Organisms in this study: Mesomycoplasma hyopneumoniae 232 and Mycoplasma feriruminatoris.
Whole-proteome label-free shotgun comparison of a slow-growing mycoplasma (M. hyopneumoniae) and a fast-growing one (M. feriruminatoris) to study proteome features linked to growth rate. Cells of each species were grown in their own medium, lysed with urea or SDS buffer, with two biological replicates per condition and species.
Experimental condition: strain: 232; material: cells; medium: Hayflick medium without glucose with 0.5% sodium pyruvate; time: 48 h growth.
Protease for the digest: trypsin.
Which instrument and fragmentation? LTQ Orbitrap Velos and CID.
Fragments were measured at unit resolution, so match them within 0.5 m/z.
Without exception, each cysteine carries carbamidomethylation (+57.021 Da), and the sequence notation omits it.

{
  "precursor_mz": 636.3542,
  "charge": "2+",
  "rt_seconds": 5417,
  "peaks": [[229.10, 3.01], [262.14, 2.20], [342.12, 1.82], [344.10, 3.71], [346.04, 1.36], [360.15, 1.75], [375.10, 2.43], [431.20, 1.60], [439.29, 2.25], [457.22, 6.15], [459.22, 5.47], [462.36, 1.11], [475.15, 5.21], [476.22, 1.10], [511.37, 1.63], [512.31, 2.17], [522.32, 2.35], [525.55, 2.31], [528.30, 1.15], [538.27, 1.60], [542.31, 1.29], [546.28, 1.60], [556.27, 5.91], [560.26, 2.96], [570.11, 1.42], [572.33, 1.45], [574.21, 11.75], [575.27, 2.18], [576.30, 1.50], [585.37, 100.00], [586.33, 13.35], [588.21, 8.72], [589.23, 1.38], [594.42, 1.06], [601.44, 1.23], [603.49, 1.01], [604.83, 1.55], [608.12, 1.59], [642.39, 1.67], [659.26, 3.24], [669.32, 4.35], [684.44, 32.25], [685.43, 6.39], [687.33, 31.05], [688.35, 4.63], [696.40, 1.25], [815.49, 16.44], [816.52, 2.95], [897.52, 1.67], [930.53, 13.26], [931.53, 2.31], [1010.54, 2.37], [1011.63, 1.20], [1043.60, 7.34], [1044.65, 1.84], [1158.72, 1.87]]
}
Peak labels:
* 262.14 = y2
* 375.10 = y3
* 585.37 = y5
* 684.44 = y6
* 815.49 = y7
* 930.53 = y8
* 1043.60 = y9
* 522.32 = y9++
* 229.10 = b2
* 457.22 = b4
* 588.21 = b5
* 687.33 = b6
* 1010.54 = b9
* 439.29 = b4-H2O
* 669.32 = b6-H2O
* 560.26 = a5
* 659.26 = a6
* 586.33 = y5 M+1
* 589.23 = b5 M+1
* 685.43 = y6 M+1
* 688.35 = b6 M+1
* 816.52 = y7 M+1
* 931.53 = y8 M+1
* 1011.63 = b9 M+1
* 1044.65 = y9 M+1
Candidate: IDLDMVPIISR
Reliability: confident, 99%
Mods: none
Molecular formula: C56H98N14O17S
Precursor error: -1.3 ppm
Bonds covered: 7 of 10
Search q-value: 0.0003
Protein: DNA topoisomerase (ATP-hydrolyzing) (gyrA, Q600B1)
Precursor neutral mass: 1270.694 Da